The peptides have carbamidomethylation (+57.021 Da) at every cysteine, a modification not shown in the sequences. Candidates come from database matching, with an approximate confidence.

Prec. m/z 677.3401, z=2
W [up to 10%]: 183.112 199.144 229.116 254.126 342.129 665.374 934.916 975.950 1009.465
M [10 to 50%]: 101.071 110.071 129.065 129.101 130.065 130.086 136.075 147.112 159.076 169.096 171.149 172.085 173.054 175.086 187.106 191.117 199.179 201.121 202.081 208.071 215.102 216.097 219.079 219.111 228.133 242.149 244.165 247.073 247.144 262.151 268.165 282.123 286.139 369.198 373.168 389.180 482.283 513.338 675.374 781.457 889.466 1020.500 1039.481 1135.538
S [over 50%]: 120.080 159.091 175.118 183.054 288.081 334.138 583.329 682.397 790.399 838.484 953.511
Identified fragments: 110.071 immonium H | 173.054 b2+ | 175.118 y1+ | 286.139 int(LDG) | 288.081 b3+ | 369.198 y3+ | 482.283 y4+ | 583.329 y5+ | 665.374 y6-NH3+ | 682.397 y6+ | 781.457 y7+ | 838.484 y8+ | 953.511 y9+
Putative peptide: GDDLDGVVTLGHR, high
PTMs: none
Molecular formula: C56H92N18O21
Theoretical neutral mass: 1352.6684 Da
Explained intensity: 34%
Cleavages seen: 10 of 12

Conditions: Protease for the digest: trypsin. Spectrometer: Q Exactive HF-X.